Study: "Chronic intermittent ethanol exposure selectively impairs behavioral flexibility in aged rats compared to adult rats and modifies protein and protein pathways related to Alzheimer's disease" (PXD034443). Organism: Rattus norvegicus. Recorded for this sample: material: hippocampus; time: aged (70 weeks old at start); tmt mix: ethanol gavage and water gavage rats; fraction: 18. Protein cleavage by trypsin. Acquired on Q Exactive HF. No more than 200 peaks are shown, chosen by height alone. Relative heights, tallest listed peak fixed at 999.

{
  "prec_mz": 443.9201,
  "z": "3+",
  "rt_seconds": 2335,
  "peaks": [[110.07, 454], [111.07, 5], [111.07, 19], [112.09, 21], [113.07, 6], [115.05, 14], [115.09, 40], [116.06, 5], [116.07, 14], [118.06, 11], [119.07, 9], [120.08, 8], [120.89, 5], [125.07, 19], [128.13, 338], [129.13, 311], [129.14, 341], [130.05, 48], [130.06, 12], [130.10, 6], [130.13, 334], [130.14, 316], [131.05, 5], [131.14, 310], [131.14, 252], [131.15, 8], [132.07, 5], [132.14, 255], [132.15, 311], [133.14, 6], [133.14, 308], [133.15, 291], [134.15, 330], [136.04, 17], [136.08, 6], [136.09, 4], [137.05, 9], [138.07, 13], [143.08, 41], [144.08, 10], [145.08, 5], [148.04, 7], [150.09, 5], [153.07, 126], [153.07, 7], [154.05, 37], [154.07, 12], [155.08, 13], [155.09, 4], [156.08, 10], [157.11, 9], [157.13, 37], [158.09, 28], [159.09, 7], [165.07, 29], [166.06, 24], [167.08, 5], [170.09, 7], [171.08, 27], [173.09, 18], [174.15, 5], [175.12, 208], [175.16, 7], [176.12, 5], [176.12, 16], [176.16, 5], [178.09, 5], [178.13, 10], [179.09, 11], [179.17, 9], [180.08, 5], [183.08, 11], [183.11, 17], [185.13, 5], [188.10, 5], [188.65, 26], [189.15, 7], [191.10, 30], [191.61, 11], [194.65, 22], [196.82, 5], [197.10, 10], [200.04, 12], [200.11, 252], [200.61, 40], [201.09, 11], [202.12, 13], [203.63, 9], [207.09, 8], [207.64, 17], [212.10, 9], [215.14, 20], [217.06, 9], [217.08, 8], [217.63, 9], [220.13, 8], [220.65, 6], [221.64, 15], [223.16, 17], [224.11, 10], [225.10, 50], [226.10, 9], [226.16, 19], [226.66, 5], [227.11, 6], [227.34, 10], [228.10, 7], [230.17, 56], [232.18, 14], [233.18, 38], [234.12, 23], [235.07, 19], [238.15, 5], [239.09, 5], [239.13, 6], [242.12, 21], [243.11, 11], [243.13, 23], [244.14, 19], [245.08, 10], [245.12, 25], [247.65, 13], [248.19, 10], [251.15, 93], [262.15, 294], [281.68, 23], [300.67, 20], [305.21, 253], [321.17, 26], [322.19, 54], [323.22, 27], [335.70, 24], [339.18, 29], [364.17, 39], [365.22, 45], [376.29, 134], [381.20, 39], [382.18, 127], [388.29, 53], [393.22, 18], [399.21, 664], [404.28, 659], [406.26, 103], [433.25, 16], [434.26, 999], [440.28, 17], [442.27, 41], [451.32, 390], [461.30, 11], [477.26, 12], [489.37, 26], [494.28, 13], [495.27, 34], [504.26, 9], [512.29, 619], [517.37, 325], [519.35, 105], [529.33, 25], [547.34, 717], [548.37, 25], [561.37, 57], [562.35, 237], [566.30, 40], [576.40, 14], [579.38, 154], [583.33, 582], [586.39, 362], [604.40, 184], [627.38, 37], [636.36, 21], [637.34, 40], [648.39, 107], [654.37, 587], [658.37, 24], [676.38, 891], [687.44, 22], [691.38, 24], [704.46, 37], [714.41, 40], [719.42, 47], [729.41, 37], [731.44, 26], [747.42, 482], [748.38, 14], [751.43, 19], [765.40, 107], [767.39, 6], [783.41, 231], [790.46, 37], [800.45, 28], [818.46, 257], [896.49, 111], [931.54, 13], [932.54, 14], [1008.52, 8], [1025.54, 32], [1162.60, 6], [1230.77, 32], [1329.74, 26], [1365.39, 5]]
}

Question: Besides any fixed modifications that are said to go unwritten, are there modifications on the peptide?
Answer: Affirmative: a TMTpro tag on the N-terminus.

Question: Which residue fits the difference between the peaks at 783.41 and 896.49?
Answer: Subtraction gives 113.08, which matches the residue mass of leucine or isoleucine (L/I) (113.08).

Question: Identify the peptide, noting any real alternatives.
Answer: [+304.2071]-ELEAALHSR
Chance of being right: 99%

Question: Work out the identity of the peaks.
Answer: 110.07 immonium H, 111.07 immonium H iso1, 112.09 immonium R-17, 115.09 internal-AA-28, 128.13 reporter ion, 129.13 reporter ion, 129.14 reporter ion, 130.13 reporter ion, 130.14 reporter ion, 131.14 reporter ion, 131.14 reporter ion, 131.15 reporter ion, 132.14 reporter ion, 132.15 reporter ion, 133.14 reporter ion, 133.14 reporter ion, 133.15 reporter ion, 134.15 reporter ion, 143.08 internal-AA, 157.11 y(1)-18, 157.13 internal-AL-28, 158.09 y(1)-17, 173.09 internal-EA-28, 175.12 y(1), 176.12 y(1) iso1, 183.08 internal-EA-18, 185.13 internal-AL, 191.10 y(3)-18(2+), 191.61 y(3)-18(2+) iso1, 197.10 internal-HS-28, 200.11 y(3)(2+), 200.61 y(3)(2+) iso1, 201.09 internal-EA, 207.09 internal-HS-18, 215.14 internal-LE-28, 223.16 internal-LH-28, 225.10 internal-HS, 226.10 internal-HS iso1, 243.13 internal-LE, 244.14 y(2)-18, 245.12 y(2)-17, 247.65 y(4)-18(2+), 251.15 internal-LH, 262.15 y(2), 305.21 tag ion, 322.19 internal-ALH, 381.20 y(3)-18, 382.18 y(3)-17, 393.22 internal-AALH, 399.21 y(3), 406.26 a(1), 434.26 b(1), 494.28 y(4)-18, 495.27 y(4)-17, 512.29 y(4), 519.35 a(2), 529.33 b(2)-18, 547.34 b(2), 566.30 y(5)-17, 583.33 y(5), 636.36 y(6)-18, 637.34 y(6)-17, 648.39 a(3), 654.37 y(6), 658.37 b(3)-18, 676.38 b(3), 719.42 a(4), 729.41 b(4)-18, 747.42 b(4), 765.40 y(7)-18, 783.41 y(7), 790.46 a(5), 800.45 b(5)-18, 818.46 b(5), 896.49 y(8), 931.54 b(6), 932.54 b(6) iso1, 1329.74 parent

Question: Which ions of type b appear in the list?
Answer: b1, b2, b3, b4, b5 and b6.

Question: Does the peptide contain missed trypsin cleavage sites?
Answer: No.

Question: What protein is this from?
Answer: Ankyrin repeat domain 13 family, member D (Predicted) (Ankrd13d, A6HYX0), residues 21 to 29.